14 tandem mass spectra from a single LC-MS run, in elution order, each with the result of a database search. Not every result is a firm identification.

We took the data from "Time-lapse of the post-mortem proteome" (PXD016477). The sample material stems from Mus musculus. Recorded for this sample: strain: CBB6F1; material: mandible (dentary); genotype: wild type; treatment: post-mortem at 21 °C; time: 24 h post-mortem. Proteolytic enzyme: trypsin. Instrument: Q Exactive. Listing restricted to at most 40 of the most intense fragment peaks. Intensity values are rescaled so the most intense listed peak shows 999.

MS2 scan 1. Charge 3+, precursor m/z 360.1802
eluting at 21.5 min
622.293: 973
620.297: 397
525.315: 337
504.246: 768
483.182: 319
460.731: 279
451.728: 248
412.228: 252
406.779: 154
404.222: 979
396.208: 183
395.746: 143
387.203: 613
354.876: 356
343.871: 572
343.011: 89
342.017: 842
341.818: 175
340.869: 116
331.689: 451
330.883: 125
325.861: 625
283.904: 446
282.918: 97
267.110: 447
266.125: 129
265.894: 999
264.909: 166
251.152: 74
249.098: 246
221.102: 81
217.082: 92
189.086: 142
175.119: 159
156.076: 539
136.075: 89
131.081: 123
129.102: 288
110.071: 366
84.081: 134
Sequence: unassigned
Observed mass: 1077.519 Da

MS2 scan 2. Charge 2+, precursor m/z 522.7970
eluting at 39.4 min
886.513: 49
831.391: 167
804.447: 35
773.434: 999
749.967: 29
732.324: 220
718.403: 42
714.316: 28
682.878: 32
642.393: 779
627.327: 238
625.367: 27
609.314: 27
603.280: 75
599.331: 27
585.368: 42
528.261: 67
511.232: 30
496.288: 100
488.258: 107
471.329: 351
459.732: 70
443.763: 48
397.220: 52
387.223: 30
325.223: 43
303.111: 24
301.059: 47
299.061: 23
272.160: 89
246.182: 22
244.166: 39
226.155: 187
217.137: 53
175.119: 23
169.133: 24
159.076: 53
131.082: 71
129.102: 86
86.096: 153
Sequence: no confident match
Observed mass: 1043.579 Da

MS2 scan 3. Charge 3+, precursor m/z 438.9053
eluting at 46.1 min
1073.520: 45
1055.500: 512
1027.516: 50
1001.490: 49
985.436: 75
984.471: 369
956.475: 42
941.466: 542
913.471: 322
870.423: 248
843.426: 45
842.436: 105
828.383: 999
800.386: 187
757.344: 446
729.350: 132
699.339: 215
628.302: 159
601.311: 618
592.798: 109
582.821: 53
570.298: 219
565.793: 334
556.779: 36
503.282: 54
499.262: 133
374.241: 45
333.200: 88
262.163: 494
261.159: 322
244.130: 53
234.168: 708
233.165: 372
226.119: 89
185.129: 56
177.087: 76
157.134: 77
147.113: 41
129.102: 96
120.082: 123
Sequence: IAFTEHERRR (60%)
Observed mass: 1313.694 Da
Matched peaks:
120.082 imm. F
157.134 a_2
185.129 b_2
556.779 y_8-18^2
565.793 y_8^2
592.798 y_9-17^2
601.311 y_9^2
699.339 b_6
800.386 a_7
828.383 b_7
984.471 b_8

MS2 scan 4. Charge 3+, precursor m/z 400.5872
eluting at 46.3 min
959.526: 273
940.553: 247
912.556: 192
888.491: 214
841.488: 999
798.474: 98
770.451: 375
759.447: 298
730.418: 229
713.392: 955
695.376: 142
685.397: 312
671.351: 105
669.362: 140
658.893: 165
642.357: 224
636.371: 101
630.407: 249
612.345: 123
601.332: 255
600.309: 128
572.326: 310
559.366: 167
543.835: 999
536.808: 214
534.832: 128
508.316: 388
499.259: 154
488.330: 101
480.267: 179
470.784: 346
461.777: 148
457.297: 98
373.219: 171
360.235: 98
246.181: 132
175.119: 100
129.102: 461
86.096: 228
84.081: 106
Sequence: LAVRGDTIKVK (90%)
Error: +0.0 ppm; Backbone bonds with an ion: 5 of 10; Taxon: Mus musculus; Observed mass: 1198.740 Da
Matched peaks:
84.081 imm. K-17
86.096 imm. L/I
129.102 y_1-18
246.181 y_2
508.316 y_9^2
534.832 y_10-18^2
543.835 y_10^2
612.345 b_6
685.397 a_7
713.392 b_7

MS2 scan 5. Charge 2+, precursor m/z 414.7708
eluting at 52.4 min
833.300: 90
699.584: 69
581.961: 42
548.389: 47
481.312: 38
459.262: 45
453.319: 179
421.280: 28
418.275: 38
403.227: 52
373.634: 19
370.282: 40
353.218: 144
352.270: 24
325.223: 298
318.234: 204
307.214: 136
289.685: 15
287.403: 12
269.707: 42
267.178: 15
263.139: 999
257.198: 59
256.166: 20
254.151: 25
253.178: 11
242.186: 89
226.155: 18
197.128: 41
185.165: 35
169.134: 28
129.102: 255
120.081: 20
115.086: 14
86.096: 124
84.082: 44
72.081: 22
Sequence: none found
Observed mass: 827.527 Da

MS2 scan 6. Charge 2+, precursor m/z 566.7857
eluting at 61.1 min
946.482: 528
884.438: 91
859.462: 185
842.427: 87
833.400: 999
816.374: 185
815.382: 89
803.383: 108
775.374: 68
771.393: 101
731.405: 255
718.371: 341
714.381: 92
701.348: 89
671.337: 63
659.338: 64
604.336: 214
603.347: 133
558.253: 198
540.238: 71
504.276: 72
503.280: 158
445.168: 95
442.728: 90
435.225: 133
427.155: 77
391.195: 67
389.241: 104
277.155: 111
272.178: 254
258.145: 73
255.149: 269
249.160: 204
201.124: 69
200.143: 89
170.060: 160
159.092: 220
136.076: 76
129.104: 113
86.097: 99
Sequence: WLLENTDNK (50%)
Observed mass: 1131.557 Da
Matched peaks:
86.097 imm. L/I
129.104 y_1-18
159.092 imm. W
272.178 a_2
445.168 internal NTDN
815.382 y_7-18
816.374 y_7-17
833.400 y_7
946.482 y_8

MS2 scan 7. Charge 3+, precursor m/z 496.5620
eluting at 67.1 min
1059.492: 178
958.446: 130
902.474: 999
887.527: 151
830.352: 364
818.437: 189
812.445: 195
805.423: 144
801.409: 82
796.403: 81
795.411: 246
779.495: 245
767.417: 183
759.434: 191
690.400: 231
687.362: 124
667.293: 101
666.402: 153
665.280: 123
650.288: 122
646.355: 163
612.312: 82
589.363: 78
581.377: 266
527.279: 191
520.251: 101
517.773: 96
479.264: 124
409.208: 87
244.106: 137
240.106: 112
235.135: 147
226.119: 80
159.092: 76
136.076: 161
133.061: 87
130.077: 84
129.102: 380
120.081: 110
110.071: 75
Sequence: unidentified
Observed mass: 1486.664 Da

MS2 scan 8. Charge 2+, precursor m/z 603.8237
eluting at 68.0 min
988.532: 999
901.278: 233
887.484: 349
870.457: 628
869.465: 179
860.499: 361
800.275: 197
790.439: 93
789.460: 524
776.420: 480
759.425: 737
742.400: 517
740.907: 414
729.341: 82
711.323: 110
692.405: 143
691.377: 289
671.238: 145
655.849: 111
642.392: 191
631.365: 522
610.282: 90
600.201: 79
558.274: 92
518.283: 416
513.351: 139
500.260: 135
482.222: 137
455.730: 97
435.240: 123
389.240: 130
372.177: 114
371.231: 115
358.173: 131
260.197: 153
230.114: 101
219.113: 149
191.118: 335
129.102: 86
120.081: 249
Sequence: unidentified
Observed mass: 1205.633 Da

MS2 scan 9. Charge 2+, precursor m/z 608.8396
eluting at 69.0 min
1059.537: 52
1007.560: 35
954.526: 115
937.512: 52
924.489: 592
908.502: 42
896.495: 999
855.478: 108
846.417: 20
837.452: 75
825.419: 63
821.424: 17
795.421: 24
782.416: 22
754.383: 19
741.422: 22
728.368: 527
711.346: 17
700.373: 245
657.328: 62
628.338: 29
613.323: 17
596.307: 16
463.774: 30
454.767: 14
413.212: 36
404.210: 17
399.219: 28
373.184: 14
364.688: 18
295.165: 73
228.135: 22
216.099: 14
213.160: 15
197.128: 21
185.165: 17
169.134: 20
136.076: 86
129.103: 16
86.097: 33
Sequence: unassigned
Observed mass: 1215.665 Da

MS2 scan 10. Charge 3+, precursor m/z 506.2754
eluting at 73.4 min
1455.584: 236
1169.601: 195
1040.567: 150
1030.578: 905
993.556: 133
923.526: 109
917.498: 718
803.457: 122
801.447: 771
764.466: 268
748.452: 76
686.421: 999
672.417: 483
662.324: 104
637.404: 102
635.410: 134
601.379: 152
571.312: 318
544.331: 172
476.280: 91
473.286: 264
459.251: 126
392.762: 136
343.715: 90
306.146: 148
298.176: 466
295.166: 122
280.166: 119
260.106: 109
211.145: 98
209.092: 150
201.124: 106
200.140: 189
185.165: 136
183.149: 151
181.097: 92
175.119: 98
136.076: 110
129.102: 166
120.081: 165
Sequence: NLMQLNMAKNALR (99%)
Error: +2.0 ppm; Backbone bonds with an ion: 7 of 12; Taxon: Mus musculus; Observed mass: 1515.804 Da
Matched peaks:
175.119 y_1
200.140 a_2
459.251 y_8^2
473.286 y_4
571.312 y_10-17^2
601.379 y_5
672.417 y_6
803.457 y_7
917.498 y_8
1030.578 y_9

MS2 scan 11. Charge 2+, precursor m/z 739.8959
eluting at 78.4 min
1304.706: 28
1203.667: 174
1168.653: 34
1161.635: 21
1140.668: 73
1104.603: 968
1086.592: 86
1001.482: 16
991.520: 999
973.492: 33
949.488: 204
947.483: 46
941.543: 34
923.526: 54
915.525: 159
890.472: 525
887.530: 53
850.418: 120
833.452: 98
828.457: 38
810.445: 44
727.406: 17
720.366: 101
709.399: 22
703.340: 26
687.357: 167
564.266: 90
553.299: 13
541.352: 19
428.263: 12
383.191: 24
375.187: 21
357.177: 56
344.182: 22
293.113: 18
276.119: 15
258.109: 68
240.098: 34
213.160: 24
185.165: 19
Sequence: no peptide assigned
Observed mass: 1477.777 Da

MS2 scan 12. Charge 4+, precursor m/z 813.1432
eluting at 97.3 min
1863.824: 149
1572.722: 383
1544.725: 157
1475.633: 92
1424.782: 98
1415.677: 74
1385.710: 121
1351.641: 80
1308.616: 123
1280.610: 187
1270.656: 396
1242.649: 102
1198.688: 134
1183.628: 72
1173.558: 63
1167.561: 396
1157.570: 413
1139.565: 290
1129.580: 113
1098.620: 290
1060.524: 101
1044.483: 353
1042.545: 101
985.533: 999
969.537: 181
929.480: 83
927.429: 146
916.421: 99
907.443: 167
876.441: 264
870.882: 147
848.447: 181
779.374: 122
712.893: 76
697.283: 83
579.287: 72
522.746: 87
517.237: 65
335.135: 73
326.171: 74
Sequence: no peptide assigned
Observed mass: 3248.544 Da

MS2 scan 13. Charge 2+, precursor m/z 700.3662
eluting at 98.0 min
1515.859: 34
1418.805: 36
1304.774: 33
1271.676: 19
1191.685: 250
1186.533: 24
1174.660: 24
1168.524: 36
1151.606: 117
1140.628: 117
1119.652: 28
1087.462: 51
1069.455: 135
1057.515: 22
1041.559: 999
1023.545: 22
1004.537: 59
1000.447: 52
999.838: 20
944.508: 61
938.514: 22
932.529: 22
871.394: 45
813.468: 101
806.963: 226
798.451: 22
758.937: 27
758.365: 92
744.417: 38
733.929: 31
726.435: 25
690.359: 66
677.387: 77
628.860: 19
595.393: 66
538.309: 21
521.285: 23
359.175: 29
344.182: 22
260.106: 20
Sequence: not identified
Observed mass: 1398.718 Da

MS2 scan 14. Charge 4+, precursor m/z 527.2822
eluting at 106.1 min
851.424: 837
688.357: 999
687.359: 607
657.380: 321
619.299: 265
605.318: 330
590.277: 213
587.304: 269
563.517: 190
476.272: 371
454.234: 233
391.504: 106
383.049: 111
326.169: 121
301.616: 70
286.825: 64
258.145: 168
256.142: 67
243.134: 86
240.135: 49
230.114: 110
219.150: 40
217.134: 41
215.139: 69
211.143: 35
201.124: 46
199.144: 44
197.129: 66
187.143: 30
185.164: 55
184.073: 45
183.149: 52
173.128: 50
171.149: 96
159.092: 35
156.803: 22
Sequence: unknown
Observed mass: 2105.100 Da